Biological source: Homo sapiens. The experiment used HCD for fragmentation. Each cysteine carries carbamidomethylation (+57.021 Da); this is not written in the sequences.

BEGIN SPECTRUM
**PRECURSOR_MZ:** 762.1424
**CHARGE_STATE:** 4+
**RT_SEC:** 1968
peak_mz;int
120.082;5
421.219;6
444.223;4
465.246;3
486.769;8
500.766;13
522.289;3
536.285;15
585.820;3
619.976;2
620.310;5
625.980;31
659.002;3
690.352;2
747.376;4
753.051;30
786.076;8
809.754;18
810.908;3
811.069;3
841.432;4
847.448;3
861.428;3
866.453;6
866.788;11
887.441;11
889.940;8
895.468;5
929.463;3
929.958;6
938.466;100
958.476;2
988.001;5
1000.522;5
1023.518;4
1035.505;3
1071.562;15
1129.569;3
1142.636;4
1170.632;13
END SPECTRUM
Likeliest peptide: QPRVDFSGIAVPGTSSSRPQHPGQQQQR (0.90)
Chemical formula: C128H205N45O42
Calculated monoisotopic mass: 3044.5289 Da
Intensity explained: 69%
Protein: Protein DDI1 homolog 1 (DDI1, Q8WTU0)
Taxon: Homo sapiens
Neutral mass: 3044.540 Da
Order not fixed by the main ion series: Q1-G8, S15-H21, P22-R28
Peaks accounted for: 120.082 -> immonium F, 421.219 -> y7++, 444.223 -> b8++, 500.766 -> b9++, 536.285 -> b10++, 585.820 -> b11++, 625.980 -> y17+++, 659.002 -> y18+++, 810.908 -> y14++, 841.432 -> y7+, 861.428 -> y15++, 887.441 -> b8+, 889.940 -> y16++, 929.463 -> y17-H2O++, 929.958 -> y17-NH3++, 938.466 -> y17++, 988.001 -> y18++, 1000.522 -> b9+, 1023.518 -> y19++, 1071.562 -> b10+, 1142.636 -> a11+, 1170.632 -> b11+